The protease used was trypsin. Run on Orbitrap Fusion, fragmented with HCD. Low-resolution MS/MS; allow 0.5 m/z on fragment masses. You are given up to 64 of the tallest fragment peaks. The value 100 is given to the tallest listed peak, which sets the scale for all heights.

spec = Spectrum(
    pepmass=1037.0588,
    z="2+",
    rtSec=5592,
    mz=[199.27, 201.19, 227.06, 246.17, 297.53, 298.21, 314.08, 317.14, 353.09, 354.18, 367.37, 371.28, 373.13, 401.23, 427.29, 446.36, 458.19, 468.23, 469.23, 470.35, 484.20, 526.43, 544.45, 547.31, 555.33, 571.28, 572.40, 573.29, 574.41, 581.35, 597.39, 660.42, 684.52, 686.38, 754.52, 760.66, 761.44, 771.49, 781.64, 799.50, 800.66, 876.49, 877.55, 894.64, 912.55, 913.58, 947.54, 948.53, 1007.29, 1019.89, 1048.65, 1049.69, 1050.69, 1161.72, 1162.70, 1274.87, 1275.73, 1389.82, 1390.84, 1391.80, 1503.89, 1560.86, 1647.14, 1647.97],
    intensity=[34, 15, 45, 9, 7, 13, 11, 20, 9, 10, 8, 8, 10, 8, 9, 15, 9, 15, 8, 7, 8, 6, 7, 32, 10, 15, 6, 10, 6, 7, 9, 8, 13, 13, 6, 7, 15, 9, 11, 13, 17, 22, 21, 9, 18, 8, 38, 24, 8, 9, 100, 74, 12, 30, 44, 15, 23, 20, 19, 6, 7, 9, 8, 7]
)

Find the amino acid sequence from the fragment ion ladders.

For the precursor at m/z 1037.0588 in charge state 2+, the neutral mass is 2072.103 Da.

y series (read from the C-terminus; start 19.018, water plus a proton):
y2 246.17: +227.15 = a gap consistent with A + R, or K/Q + V, or L/I + N
y3 317.14: +70.97 = A
y4 446.36: +129.22 = E
y5 547.31: +100.95 = T
y6 660.42: +113.11 = L/I
y7 761.44: +101.02 = T
y8 876.49: +115.05 = D
y9 947.54: +71.05 = A
y10 1048.65: +101.11 = T
y11 1161.72: +113.07 = L/I
y12 1274.87: +113.15 = L/I
y13 1389.82: +114.95 = D
y(n) 1647.14: +257.32 = a gap consistent with A + W, or C(+57.02) + P, or E + K/Q, or R + T
Delta (MH+ - last y): 425.97 = a gap, not read here

The b series goes from the N-terminus, and its starting value is a proton (1.007):
b2 227.06: +226.05 = a gap consistent with E + P, or L/I + L/I
b3 298.21: +71.15 = A
b4 427.29: +129.08 = E
b6 571.28: +143.99 = a gap consistent with G + S
b7 684.52: +113.24 = L/I
b8 799.50: +114.98 = D
b9 912.55: +113.05 = L/I

That gives <226.05>AE<143.99>LDLLTADTLTEA<227.15>; these steps do not settle the rest. Any L could be I.

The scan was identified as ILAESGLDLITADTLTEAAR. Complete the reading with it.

IL accounts for the 226.05 gap (calc. 226.168).
SG accounts for the 143.99 gap (calc. 144.053).
AR accounts for the 227.15 gap (calc. 227.138).
Total: 2072.100 Da calculated, 2072.103 Da from the precursor.

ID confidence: confident, 99%
Peak assignments:
- 199.27: a2
- 227.06: b2
- 246.17: y2
- 298.21: b3
- 317.14: y3
- 427.29: b4
- 446.36: y4
- 547.31: y5
- 571.28: b6
- 572.40: b6 isotope
- 581.35: y11++
- 660.42: y6
- 684.52: b7
- 761.44: y7
- 771.49: a8
- 781.64: b8-H2O
- 799.50: b8
- 876.49: y8
- 894.64: b9-H2O
- 912.55: b9
- 913.58: b9 isotope
- 947.54: y9
- 948.53: y9 isotope
- 1048.65: y10
- 1049.69: y10 isotope
- 1161.72: y11
- 1274.87: y12
- 1389.82: y13
- 1390.84: y13 isotope
- 1647.14: y16
- 1647.97: y16 isotope